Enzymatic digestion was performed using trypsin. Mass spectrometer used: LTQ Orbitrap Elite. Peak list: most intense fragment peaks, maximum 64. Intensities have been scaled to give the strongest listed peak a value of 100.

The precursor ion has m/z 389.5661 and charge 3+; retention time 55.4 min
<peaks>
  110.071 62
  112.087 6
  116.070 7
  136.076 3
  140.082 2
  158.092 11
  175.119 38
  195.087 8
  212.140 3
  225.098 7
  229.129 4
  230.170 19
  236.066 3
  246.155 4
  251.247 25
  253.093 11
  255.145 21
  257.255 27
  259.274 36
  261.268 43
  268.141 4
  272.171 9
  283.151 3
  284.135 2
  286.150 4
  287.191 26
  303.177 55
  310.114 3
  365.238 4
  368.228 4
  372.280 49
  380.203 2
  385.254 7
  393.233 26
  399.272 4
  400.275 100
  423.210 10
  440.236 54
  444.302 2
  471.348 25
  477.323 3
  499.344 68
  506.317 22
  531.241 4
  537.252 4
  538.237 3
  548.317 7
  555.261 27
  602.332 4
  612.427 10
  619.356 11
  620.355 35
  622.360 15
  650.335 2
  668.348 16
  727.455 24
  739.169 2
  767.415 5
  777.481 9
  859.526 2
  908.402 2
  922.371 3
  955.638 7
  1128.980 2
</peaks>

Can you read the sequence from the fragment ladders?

The neutral mass is 1165.676 Da for the 3+ precursor at m/z 389.5661.

The y series is read from the C-terminus and starts from water plus a proton (19.018):
y1 175.119: +156.101 = R
y2 246.155: +71.036 = A
y3 303.177: +57.022 = G
y4 440.236: +137.059 = H
y5 555.261: +115.025 = D
y6 668.348: +113.087 = L/I
y7 767.415: +99.067 = V
Difference between MH+ and the last y ion: 399.27 = a gap that may be A + V, or G + L/I, after taking off the terminal +229.16 (this step gives no order)

b-ion series, N-terminus onward, starting at 1.007 (a proton):
b1 287.191: +286.184 = G with the terminal +229.16
b2 400.275: +113.084 = L/I
b3 499.344: +99.069 = V
b4 612.427: +113.083 = L/I
b5 727.455: +115.028 = D

With a calculated mass of 1165.677 Da, (tmt)-GLVLDHGAR is the matched peptide. These steps cannot tell L from I.

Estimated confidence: secure
Ion assignments: {"400.275": "b2", "499.344": "b3", "110.071": "imm H", "303.177": "y3", "440.236": "y4", "372.280": "a2", "175.119": "y1", "555.261": "y5", "287.191": "b1", "471.348": "a3", "727.455": "b5", "230.170": "whole tag", "668.348": "y6", "253.093": "int DH", "158.092": "y1-NH3", "612.427": "b4", "423.210": "y4-NH3", "195.087": "int HG", "225.098": "int DH-CO", "112.087": "imm R-NH3", "767.415": "y7", "246.155": "y2", "286.150": "y3-NH3", "537.252": "y5-H2O", "229.129": "y2-NH3", "538.237": "y5-NH3", "310.114": "int DHG", "650.335": "y6-H2O"}